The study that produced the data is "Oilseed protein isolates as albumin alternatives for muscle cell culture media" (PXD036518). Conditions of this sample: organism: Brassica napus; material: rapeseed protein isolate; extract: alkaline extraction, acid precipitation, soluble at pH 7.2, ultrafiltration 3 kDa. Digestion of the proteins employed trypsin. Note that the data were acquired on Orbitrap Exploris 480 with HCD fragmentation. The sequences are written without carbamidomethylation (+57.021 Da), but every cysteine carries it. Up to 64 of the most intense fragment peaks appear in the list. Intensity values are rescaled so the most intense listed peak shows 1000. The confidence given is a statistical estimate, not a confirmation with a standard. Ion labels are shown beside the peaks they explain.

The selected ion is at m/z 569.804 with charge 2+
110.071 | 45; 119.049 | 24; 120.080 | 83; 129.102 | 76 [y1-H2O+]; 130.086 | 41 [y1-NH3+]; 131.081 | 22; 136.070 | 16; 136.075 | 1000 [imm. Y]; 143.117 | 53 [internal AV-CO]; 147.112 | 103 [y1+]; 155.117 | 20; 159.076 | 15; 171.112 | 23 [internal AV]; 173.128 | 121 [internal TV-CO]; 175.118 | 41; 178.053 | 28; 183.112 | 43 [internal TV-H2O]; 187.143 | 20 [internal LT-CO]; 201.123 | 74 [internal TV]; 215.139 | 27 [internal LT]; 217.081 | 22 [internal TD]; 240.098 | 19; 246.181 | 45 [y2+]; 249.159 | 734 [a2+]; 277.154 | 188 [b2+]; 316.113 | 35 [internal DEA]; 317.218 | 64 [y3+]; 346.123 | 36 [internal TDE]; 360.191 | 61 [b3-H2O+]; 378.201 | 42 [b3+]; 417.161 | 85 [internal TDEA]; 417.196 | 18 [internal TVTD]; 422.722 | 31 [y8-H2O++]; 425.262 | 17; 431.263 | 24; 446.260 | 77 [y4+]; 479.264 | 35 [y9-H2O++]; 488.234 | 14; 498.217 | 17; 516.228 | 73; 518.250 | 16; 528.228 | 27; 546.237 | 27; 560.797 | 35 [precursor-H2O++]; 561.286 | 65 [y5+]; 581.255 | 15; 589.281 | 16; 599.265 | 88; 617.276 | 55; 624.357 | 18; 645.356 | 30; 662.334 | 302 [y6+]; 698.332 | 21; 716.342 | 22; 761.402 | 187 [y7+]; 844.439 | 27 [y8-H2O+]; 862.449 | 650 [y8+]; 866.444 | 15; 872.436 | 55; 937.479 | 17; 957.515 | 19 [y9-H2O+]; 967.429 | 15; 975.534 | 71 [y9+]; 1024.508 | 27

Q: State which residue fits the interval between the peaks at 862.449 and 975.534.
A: The two peaks differ by 113.085; this matches leucine or isoleucine (L/I), residue mass 113.084.

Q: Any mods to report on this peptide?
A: No modifications to list.

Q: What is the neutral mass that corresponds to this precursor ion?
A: With 1.00728 as the proton mass, (m/z − 1.00728) × 2 = 1137.593 Da.

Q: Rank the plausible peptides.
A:
1) YLTVTDEAVK | very high

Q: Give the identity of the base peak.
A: m/z 136.075 is due to imm. Y, that is, the immonium ion of tyrosine.

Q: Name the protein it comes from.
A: MATH domain-containing protein (HID58_031967, A0ABQ8BWT5, Brassica napus), residues 466 to 475; it is shared, with other genes numbering 3.